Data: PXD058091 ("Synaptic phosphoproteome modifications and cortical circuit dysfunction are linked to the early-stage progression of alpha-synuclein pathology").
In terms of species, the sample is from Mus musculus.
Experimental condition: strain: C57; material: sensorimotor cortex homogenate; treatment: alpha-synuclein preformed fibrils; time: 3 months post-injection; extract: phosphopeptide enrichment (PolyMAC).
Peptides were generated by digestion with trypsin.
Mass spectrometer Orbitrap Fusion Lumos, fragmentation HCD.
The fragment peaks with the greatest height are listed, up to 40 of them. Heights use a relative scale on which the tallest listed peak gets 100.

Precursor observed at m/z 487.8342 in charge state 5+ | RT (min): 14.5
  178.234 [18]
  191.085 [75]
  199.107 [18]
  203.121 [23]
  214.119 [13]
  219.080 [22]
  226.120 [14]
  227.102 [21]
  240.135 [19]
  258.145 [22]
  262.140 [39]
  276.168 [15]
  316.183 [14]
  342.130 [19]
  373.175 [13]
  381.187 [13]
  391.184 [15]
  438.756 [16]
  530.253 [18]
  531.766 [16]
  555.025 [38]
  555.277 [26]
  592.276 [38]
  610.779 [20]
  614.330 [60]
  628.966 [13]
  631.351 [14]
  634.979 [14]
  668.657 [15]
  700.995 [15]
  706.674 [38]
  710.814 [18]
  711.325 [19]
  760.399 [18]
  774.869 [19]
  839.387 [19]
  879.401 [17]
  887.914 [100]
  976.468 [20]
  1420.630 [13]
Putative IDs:
1. SMVNTKPEKAEEDSEEAREQK (0.99)
PTMs: none | Calculated monoisotopic mass: 2434.1282 Da | Error: +2.6 ppm | Matched intensity: 66% | Protein: Hsp90 co-chaperone Cdc37 (Cdc37, Q61081) | Neutral mass: 2434.135 Da | Order not fixed by the main ion series: S1-M2, A10-E11, E12-D13, S14-E15, A17-K21
Peak labels:
a2: 191.085
internal PE-CO: 199.107
internal VN: 214.119
b2: 219.080
internal PE: 227.102
y2-NH3: 258.145
y5 2+: 316.183
internal PEKAE: 555.277
y15 3+: 592.276
y10 2+: 610.779
y5-NH3: 614.330
y5: 631.351
y16 3+: 634.979
y17 3+: 668.657
y18 3+: 706.674
y12 2+: 710.814
y6: 760.399
y13 2+: 774.869
y14 2+: 839.387
y15-NH3 2+: 879.401
y15 2+: 887.914
y8: 976.468
y12: 1420.630